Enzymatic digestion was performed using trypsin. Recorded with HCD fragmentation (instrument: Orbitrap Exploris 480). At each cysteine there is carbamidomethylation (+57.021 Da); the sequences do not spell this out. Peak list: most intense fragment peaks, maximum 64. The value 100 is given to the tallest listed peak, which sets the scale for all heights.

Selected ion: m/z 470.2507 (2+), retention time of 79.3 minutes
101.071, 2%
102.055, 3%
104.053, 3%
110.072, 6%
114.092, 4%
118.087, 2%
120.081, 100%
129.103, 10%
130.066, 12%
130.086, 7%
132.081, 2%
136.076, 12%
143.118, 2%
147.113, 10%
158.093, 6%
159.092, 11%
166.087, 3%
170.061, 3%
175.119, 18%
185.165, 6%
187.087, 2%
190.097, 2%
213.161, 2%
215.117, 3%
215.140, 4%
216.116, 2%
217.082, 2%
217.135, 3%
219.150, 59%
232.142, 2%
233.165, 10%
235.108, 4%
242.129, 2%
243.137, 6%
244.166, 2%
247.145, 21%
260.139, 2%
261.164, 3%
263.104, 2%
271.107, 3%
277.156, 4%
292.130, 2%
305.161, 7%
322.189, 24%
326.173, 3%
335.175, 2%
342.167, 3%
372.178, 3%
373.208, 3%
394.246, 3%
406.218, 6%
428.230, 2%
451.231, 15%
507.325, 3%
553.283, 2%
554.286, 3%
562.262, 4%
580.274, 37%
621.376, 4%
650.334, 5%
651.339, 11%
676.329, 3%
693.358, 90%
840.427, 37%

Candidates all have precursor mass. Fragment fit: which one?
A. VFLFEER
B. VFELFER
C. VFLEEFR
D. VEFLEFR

C

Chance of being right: 99%
Identified fragments: 102.055 (imm E) | 120.081 (imm F) | 158.093 (y1-NH3) | 175.119 (y1) | 215.140 (LE-CO internal) | 219.150 (a2) | 243.137 (LE internal) | 247.145 (b2) | 305.161 (y2-NH3) | 322.189 (y2) | 372.178 (LEE internal) | 451.231 (y3) | 562.262 (y4-H2O) | 580.274 (y4) | 676.329 (y5-NH3) | 693.358 (y5) | 840.427 (y6)